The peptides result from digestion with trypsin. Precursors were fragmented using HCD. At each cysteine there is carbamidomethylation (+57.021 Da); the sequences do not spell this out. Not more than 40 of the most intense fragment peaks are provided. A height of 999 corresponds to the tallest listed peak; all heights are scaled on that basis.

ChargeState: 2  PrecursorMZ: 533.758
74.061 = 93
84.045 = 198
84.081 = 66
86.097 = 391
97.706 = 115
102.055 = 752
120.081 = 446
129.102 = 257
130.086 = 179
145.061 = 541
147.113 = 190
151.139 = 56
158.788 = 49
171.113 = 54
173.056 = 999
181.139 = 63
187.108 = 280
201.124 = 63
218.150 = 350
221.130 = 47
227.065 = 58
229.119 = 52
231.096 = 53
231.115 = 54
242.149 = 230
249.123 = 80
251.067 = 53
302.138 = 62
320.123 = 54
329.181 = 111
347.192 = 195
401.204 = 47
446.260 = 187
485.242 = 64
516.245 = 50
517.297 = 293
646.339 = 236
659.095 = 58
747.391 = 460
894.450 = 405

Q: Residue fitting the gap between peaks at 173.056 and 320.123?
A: It works out to 147.067, which fits phenylalanine (F) (residue mass 147.068).

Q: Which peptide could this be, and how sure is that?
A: (carb)-EFTEAVEAK [99%]

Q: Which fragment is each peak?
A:
* 173.06 = b_1
* 102.06 = imm(E)
* 145.06 = a_1
* 747.39 = y_7
* 120.08 = imm(F)
* 894.45 = y_8
* 218.15 = y_2
* 517.30 = y_5
* 129.10 = y_1-H2O
* 646.34 = y_6
* 84.05 = imm(E-H2O)
* 347.19 = y_3
* 147.11 = y_1
* 446.26 = y_4
* 130.09 = y_1-NH3
* 329.18 = y_3-H2O
* 74.06 = imm(T)
* 249.12 = int. FT
* 84.08 = imm(K-NH3)
* 201.12 = y_2-NH3
* 320.12 = b_2
* 171.11 = int. AV
* 231.10 = int. TE
* 229.12 = int. VE
* 401.20 = int. TEAV
* 221.13 = int. FT-CO